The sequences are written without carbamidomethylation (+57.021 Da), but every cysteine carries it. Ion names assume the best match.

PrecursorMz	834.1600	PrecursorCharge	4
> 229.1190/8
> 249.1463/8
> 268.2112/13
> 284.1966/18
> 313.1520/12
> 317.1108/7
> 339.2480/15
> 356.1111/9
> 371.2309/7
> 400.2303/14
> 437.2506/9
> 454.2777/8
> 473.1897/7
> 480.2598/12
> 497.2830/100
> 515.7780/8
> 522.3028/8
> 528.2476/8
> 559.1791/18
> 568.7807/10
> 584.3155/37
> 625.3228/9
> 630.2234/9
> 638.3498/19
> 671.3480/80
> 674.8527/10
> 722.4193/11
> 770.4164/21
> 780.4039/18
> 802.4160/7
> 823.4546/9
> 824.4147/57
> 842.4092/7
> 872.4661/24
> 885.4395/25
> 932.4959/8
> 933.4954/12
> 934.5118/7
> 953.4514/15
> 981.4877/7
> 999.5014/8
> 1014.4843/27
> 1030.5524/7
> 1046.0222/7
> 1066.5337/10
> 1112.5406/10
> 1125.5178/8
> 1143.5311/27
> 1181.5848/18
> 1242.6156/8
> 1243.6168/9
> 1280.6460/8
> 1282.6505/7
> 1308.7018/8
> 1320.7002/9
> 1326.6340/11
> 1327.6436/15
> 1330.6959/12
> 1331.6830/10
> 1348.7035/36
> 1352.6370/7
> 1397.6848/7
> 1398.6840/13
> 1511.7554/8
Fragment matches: 229.1190 -> int VE, 249.1463 -> y4++, 313.1520 -> int PNT, 400.2303 -> y3+, 473.1897 -> int VEED, 480.2598 -> y4-NH3+, 497.2830 -> y4+, 568.7807 -> b10++, 584.3155 -> y5+, 625.3228 -> b11++, 671.3480 -> y6+, 674.8527 -> b12++, 770.4164 -> y7+, 780.4039 -> b14++, 885.4395 -> y8+, 981.4877 -> b9-H2O+, 999.5014 -> b9+, 1014.4843 -> y9+, 1046.0222 -> b19++, 1125.5178 -> y10-H2O+, 1143.5311 -> y10+, 1242.6156 -> y11+, 1243.6168 -> y11+ iso1, 1320.7002 -> a12+, 1330.6959 -> b12-H2O+, 1331.6830 -> b12-NH3+, 1348.7035 -> b12+, 1352.6370 -> y12-H2O+, 1398.6840 -> y25++
Leading candidate: EPGRPTPTYHLVPNTSQSQVEEDVSSPPQR selected as M+1 (90%)
Calculated mass: 3331.6069 Da; Intensity explained: 57%; Cleavages seen: 15 of 29; Protein match: Y+L amino acid transporter 2 (SLC7A6, Q92536); Location: 5-34; Stretches of unproven order: E1-P5, T6-Y9, P13-N14, T15-Q19, P28-R30

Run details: Origin (species): Homo sapiens. Experimental condition: material: eutopic endometrial stromal cells; clinical group: control (no endometriosis); method: SILAC spike-in standard, Q Exactive LC-MS/MS. Proteolytic enzyme: trypsin. Fragmented using HCD.